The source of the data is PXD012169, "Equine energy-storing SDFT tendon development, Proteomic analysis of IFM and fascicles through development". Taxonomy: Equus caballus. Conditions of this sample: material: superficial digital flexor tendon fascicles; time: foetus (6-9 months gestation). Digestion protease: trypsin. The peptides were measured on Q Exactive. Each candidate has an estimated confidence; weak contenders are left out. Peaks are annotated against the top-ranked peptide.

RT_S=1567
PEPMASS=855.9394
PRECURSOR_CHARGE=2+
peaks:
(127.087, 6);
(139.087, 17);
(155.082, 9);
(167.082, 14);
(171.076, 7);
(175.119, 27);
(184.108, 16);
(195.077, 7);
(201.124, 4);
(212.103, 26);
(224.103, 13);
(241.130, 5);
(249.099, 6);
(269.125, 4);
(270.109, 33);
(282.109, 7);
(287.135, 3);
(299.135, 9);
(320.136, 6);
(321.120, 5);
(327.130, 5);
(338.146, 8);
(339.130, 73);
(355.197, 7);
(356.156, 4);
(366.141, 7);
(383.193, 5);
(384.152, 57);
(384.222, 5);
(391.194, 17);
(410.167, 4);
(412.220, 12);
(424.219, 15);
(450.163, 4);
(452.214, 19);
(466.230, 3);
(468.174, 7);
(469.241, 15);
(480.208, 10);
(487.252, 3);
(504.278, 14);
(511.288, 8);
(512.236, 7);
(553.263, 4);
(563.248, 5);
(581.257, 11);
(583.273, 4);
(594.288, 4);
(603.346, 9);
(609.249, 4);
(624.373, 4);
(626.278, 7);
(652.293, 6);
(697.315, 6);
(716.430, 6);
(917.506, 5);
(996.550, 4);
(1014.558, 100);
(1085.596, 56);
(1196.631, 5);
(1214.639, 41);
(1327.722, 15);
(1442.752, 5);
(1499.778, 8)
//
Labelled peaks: 127.09 [internal PG-CO] | 155.08 [internal PG] | 175.12 [y1] | 184.11 [a2] | 201.12 [internal IS] | 212.10 [b2] | 241.13 [a3] | 269.13 [b3] | 270.11 [internal PGD] | 287.14 [y2-NH3] | 299.14 [internal PSN] | 356.16 [a4] | 366.14 [b4-H2O] | 383.19 [internal PGDL] | 384.15 [b4] | 391.19 [y3] | 412.22 [internal PSNL] | 487.25 [y4-NH3] | 504.28 [y4] | 511.29 [internal PSNLV] | 512.24 [internal PGDLE] | 583.27 [internal PGDLEA] | 603.35 [y5] | 624.37 [internal PSNLVI] | 626.28 [b6] | 697.32 [b7] | 716.43 [y6] | 917.51 [y8] | 996.55 [y9-H2O] | 1014.56 [y9] | 1085.60 [y10] | 1196.63 [y11-H2O] | 1214.64 [y11] | 1327.72 [y12] | 1442.75 [y13] | 1499.78 [y14]
Leading candidate: (+57.02)-GPGDLEAPSNLVISER
Probability correct: 50%